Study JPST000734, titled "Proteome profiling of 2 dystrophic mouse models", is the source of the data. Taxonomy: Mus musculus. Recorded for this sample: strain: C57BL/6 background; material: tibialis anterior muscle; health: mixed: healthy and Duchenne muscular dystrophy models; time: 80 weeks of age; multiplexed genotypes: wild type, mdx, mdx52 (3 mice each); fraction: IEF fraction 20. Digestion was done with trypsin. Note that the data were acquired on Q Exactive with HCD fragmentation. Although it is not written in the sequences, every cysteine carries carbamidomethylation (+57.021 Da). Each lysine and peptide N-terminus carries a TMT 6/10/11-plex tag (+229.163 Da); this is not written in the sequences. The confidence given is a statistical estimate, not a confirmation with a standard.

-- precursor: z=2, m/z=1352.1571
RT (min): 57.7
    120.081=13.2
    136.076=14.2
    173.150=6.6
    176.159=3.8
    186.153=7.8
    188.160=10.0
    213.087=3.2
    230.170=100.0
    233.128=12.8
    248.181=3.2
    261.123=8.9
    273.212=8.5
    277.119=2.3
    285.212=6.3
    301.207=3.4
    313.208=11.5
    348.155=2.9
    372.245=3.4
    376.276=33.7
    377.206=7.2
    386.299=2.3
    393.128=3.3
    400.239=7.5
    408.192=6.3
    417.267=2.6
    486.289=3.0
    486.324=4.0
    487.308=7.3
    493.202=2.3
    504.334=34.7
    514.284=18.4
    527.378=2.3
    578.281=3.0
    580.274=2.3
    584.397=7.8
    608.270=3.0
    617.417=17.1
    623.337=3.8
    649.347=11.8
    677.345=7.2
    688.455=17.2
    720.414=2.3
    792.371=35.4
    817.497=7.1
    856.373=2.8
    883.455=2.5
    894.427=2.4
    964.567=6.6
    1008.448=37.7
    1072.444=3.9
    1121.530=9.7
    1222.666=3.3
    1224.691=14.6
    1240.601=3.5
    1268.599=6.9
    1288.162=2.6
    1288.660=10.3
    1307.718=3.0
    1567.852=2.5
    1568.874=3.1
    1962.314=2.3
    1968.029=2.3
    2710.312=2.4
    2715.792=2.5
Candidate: M[Oxidation]SNYDTDLFM[Oxidation]PYFEAIQK (confidence 0.99)
Chemical formula: C117[13C]8H185N23[15N]2O37S2 | Calculated monoisotopic mass: 2702.3014 Da | Matched intensity: 71% | Cleavages seen: 11 of 17 | Protein match: Alanine--tRNA ligase, cytoplasmic (Aars1, Q8BGQ7) | Residues: 255-272 | Protein's organism: Mus musculus | Observed mass: 2702.300 Da | Order not fixed by the main ion series: S2-N3, Y4-D5, T6-D7, L8-M10, P11-Y12
Peak labels:
F immonium 120.081
Y immonium 136.076
whole tag 230.170
FEA internal 348.155
y1+ 376.276
b1+ 377.206
b2-CH4SO+ 400.239
PYF internal 408.192
y2-H2O+ 486.324
y2-NH3+ 487.308
y2+ 504.334
b3-CH4SO+ 514.284
b3+ 578.281
PYFEA internal 608.270
y3+ 617.417
b4-CH4SO+ 677.345
y4+ 688.455
b5-CH4SO+ 792.371
y5+ 817.497
b5+ 856.373
y6+ 964.567
b7-CH4SO+ 1008.448
b7+ 1072.444
b8-CH4SO+ 1121.530
y8+ 1224.691
b9-CH4SO+ 1268.599
y9-CH4SO+ 1307.718